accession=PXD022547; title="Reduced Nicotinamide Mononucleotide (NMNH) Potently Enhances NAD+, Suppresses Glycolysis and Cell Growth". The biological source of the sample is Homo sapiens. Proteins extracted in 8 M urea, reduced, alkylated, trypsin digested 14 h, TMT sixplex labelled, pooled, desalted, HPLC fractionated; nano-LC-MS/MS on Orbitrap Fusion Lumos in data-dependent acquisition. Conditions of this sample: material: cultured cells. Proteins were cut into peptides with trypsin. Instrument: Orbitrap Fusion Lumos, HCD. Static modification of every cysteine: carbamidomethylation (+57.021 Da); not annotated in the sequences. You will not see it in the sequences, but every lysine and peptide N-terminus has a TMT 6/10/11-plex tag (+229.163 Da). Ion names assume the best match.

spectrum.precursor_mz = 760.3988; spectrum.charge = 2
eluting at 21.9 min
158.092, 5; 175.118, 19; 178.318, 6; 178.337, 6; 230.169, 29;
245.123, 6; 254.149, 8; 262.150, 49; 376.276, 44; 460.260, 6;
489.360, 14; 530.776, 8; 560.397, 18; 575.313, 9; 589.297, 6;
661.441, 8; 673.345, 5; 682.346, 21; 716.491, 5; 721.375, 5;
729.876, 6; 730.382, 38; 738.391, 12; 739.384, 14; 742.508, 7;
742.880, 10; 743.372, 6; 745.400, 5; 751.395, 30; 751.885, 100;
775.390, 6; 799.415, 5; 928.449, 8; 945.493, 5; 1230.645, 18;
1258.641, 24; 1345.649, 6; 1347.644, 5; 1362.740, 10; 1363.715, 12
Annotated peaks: y1 +R = 175.118; y2 +S = 262.150; y5 +LAE = 575.313; y7 +AE = 775.390; y9²⁺ +ER = 530.776; b2 +TE = 460.260; b3 +E = 589.297; b4 +R = 745.400; b9 = 1258.641; b10²⁺ +S = 673.345; y1-NH3 = 158.092; y2-NH3 = 245.123; b5-NH3 = 799.415; b6-NH3 = 928.449; a9 = 1230.645; precursor-H2O²⁺ = 751.395; precursor-NH3²⁺ = 751.885; whole tag = 230.169
Best hit: TEERAELAESR
Assignment confidence: high
Mods: only the fixed ones; Calculated monoisotopic mass: 1518.7841 Da; Mass error: -0.7 ppm; Bonds covered: 6 of 10